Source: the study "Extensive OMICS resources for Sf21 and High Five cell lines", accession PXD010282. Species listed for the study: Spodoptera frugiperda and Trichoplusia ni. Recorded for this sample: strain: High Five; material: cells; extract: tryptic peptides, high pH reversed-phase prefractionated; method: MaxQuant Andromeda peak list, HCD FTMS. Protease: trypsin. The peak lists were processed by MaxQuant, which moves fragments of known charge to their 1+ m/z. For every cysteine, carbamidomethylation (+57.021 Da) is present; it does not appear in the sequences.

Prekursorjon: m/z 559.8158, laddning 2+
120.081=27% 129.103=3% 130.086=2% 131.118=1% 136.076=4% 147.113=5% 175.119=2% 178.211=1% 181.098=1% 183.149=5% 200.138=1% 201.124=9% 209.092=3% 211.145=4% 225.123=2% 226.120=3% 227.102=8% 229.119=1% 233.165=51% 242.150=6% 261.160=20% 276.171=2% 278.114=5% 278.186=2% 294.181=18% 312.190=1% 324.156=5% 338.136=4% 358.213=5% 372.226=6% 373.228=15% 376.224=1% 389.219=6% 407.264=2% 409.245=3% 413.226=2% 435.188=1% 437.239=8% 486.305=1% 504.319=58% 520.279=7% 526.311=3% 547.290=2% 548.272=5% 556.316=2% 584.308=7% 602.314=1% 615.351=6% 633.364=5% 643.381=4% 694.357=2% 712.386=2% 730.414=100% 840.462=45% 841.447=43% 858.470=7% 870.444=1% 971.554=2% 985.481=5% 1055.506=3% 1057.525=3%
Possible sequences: {"FLQPEPLFK": "50%", "FLQPEPIFK": "50%"}
Mass alone cannot separate the I and L versions.
Observed mass: 1117.617 Da
Explained peaks, assuming the first:
- 120.081: immonium F
- 129.103: y1-H2O
- 130.086: y1-NH3
- 147.113: y1
- 183.149: int PL-CO
- 209.092: int PE-H2O
- 211.145: int PL
- 226.120: int QP
- 227.102: int PE
- 233.165: a2
- 242.150: int LQ
- 261.160: b2
- 276.171: y2-H2O
- 294.181: y2
- 324.156: int PEP
- 358.213: int PLF
- 389.219: b3
- 407.264: y3
- 437.239: int PEPL
- 486.305: y4-H2O
- 504.319: y4
- 584.308: int PEPLF
- 615.351: y5-H2O
- 633.364: y5
- 694.357: b6-H2O
- 730.414: y6
- 840.462: y7-H2O
- 841.447: y7-NH3
- 858.470: y7
- 971.554: y8